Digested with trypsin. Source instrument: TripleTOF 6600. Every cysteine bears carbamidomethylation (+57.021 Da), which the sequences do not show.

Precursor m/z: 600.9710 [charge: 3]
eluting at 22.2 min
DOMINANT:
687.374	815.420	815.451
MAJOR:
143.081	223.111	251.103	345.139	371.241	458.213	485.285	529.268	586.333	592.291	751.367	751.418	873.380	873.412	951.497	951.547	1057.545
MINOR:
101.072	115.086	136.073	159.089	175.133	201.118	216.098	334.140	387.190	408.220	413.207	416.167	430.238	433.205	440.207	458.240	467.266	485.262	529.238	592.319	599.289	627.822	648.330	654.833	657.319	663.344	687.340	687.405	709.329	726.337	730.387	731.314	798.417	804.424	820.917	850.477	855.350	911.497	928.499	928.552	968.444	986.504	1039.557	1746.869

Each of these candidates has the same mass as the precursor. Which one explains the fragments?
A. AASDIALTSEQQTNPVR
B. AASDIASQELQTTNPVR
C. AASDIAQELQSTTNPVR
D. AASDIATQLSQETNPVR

Choose B, AASDIASQELQTTNPVR.

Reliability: 99%
Peak annotations: 115.086 -> a2, 143.081 -> b2, 216.098 -> int(SQ), 345.139 -> b4, 371.241 -> y3, 408.220 -> y7++, 440.207 -> b5-H2O, 485.285 -> y4, 529.268 -> b6, 586.333 -> y5, 627.822 -> y11-H2O++, 663.344 -> y12-H2O++, 687.374 -> y6, 726.337 -> b8-H2O, 798.417 -> y7-NH3, 815.451 -> y7, 820.917 -> y15-H2O++, 873.380 -> b9, 911.497 -> y8-NH3, 1039.557 -> y9-H2O, 1057.545 -> y9